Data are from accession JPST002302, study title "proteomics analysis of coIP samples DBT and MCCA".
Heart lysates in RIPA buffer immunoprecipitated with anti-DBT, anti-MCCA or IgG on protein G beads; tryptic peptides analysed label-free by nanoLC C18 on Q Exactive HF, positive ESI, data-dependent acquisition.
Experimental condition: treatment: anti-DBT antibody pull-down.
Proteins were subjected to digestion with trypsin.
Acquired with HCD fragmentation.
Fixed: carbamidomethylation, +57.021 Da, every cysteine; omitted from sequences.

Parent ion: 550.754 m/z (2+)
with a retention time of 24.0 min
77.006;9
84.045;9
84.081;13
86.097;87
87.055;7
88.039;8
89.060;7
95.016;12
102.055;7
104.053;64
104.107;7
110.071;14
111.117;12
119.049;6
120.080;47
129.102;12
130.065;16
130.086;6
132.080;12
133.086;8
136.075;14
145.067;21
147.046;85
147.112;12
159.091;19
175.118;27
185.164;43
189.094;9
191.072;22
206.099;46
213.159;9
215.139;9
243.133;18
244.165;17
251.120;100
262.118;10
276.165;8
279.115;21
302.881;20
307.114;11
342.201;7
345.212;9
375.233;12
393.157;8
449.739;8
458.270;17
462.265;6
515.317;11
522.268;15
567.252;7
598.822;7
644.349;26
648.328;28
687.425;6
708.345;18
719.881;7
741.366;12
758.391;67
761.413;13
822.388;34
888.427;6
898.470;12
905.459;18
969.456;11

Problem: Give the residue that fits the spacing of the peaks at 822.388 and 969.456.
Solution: Observed difference: 147.068. Matching residue: phenylalanine (F). Residue mass: 147.068.

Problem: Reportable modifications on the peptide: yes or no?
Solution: Yes: oxidation on M5.

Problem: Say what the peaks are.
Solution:
175.12  y1+
276.17  y2+
375.23  y3+
522.27  y4+
708.35  y5+
822.39  y6+
969.46  y7+
279.12  b2+
393.16  b3+
458.27  y4-CH4SO+
644.35  y5-CH4SO+
758.39  y6-CH4SO+
905.46  y7-CH4SO+
251.12  a2+
87.06  immonium N
104.05  immonium M
120.08  immonium F
159.09  immonium W

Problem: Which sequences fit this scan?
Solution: MFNWM(ox)VTR (very strong)

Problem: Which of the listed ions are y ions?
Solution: y1, y2, y3, y4, y5, y6 and y7.